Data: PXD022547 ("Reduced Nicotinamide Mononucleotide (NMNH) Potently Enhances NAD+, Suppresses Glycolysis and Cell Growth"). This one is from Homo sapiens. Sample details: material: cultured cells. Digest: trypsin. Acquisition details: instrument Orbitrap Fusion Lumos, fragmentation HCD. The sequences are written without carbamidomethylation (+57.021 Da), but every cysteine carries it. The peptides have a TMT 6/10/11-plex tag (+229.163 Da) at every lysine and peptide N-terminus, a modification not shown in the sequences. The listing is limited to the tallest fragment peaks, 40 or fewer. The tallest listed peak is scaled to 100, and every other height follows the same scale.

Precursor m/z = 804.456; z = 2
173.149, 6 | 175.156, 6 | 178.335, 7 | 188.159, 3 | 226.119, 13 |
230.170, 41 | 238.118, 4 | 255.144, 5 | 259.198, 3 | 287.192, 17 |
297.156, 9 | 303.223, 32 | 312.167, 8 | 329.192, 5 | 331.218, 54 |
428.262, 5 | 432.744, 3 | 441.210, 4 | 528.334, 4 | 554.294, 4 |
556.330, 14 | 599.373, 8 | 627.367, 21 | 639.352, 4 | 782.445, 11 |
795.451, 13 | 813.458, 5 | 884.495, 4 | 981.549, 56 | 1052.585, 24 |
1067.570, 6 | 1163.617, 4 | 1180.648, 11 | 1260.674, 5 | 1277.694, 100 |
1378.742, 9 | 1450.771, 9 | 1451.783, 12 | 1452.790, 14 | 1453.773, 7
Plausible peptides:
1. TPQAPASANLVGPR (0.99)
Elemental formula: C67[13C]4H119N20[15N]O21 | Monoisotopic mass: 1606.8994 Da | Backbone bonds with an ion: 8 of 13 | Species: Homo sapiens
Peak labels:
329.192  y3
428.262  y4
813.458  y8
884.495  y9
981.549  y10
1052.585  y11
1277.694  y13
639.352  y13++
331.218  b1
556.330  b3
627.367  b4
795.451  b6
1067.570  b9
1180.648  b10
255.144  y2-NH3
312.167  y3-NH3
1260.674  y13-NH3
1163.617  b10-NH3
303.223  a1
528.334  a3
599.373  a4
226.119  int(PQ)
297.156  int(PQA)
441.210  int(PASAN)
554.294  int(PASANL)
230.170  tag ion